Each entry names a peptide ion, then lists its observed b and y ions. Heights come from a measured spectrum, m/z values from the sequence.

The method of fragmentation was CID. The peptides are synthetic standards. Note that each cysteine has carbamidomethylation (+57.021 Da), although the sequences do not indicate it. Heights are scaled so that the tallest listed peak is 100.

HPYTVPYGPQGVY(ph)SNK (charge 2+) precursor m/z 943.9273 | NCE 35
348.188 ... 3 = y3
398.182 ... 3 = b3
458.222 ... 1 = b8++
486.713 ... 2 = y8++
499.230 ... 7 = b4
515.224 ... 1 = y9++
570.777 ... 2 = b10++
591.217 ... 11 = y4
596.755 ... 3 = y10++
598.298 ... 21 = b5
599.288 ... 4 = b11++
645.282 ... 6 = y11++
648.822 ... 3 = b12++
690.286 ... 2 = y5
694.816 ... 2 = y12++
695.351 ... 5 = b6
745.340 ... 4 = y13++
747.307 ... 13 = y6
770.337 ... 2 = b13++
813.853 ... 6 = b14++
826.871 ... 12 = y14++
858.414 ... 19 = b7
875.366 ... 43 = y7
915.436 ... 37 = b8
972.419 ... 8 = y8
1012.489 ... 5 = b9
1029.440 ... 25 = y9
1140.547 ... 8 = b10
1192.503 ... 7 = y10
1197.569 ... 1 = b11
1289.556 ... 100 = y11
1296.637 ... 11 = b12
1388.625 ... 9 = y12
1489.672 ... 29 = y13
1539.667 ... 2 = b13
1652.736 ... 78 = y14
1740.742 ... 2 = b15
1749.788 ... 1 = y15

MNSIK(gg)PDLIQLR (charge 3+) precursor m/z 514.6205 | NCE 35
175.119 ... 2 = y1
246.091 ... 17 = b2
265.176 ... 4 = y4++
288.203 ... 7 = y2
321.719 ... 5 = y5++
333.123 ... 5 = b3
344.676 ... 7 = b5++
393.202 ... 3 = b6++
416.262 ... 38 = y3
427.758 ... 100 = y7++
446.207 ... 6 = b4
450.716 ... 8 = b7++
507.258 ... 2 = b8++
529.346 ... 25 = y4
548.827 ... 43 = y8++
563.800 ... 4 = b9++
605.369 ... 15 = y9++
627.829 ... 1 = b10++
642.430 ... 14 = y5
648.885 ... 51 = y10++
684.371 ... 3 = b11++
688.345 ... 29 = b5
705.907 ... 29 = y11++
757.457 ... 4 = y6
854.509 ... 25 = y7
900.424 ... 2 = b7
1013.508 ... 1 = b8

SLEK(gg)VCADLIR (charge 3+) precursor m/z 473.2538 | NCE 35
175.119 ... 2 = y1
201.123 ... 22 = b2
288.203 ... 6 = y2
294.179 ... 2 = y5++
330.166 ... 4 = b3
336.190 ... 4 = b5++
374.195 ... 32 = y6++
401.287 ... 13 = y3
416.205 ... 21 = b6++
423.729 ... 14 = y7++
451.724 ... 7 = b7++
509.237 ... 3 = b8++
516.314 ... 17 = y4
544.798 ... 28 = y8++
565.779 ... 3 = b9++
572.304 ... 6 = b4
587.351 ... 28 = y5
609.319 ... 100 = y9++
665.861 ... 2 = y10++
671.372 ... 14 = b5
747.382 ... 9 = y6

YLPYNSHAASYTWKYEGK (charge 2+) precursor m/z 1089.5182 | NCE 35
496.240 ... 5 = y4
624.335 ... 4 = y5
810.414 ... 4 = y6
821.386 ... 3 = y14++
875.405 ... 3 = b7
911.462 ... 6 = y7
923.433 ... 3 = b15++
946.442 ... 4 = b8
951.444 ... 100 = y16++
987.955 ... 11 = b16++
1007.987 ... 3 = y17++
1016.465 ... 3 = b17++
1017.479 ... 5 = b9
1074.526 ... 3 = y8
1104.511 ... 2 = b10
1161.557 ... 7 = y9
1232.595 ... 9 = y10
1267.574 ... 2 = b11
1303.632 ... 9 = y11
1368.622 ... 2 = b12
1440.691 ... 6 = y12
1527.723 ... 5 = y13
1554.701 ... 3 = b13
1641.766 ... 2 = y14
1682.796 ... 3 = b14
1804.829 ... 1 = y15
1901.882 ... 1 = y16

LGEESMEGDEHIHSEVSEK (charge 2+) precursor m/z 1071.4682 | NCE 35
363.187 ... 16 = y3
429.198 ... 4 = b4
462.256 ... 17 = y4
516.230 ... 4 = b5
591.298 ... 10 = y5
647.271 ... 8 = b6
664.277 ... 1 = b12++
678.330 ... 55 = y6
683.815 ... 6 = y12++
732.807 ... 3 = b13++
748.337 ... 4 = y13++
776.313 ... 12 = b7
813.857 ... 11 = y14++
815.389 ... 100 = y7
833.335 ... 6 = b8
840.844 ... 9 = b15++
857.373 ... 47 = y15++
890.378 ... 28 = b16++
921.894 ... 31 = y16++
928.473 ... 36 = y8
933.894 ... 8 = b17++
948.362 ... 38 = b9
986.415 ... 9 = y17++
998.415 ... 69 = b18++
1014.926 ... 14 = y18++
1065.532 ... 4 = y9
1194.575 ... 73 = y10
1214.463 ... 47 = b11
1309.602 ... 19 = y11
1327.547 ... 78 = b12
1366.623 ... 79 = y12
1464.606 ... 59 = b13
1495.666 ... 31 = y13
1551.638 ... 11 = b14
1626.706 ... 9 = y14
1680.681 ... 26 = b15
1713.738 ... 10 = y15
1779.749 ... 35 = b16
1842.781 ... 1 = y16
1866.781 ... 3 = b17
1995.824 ... 3 = b18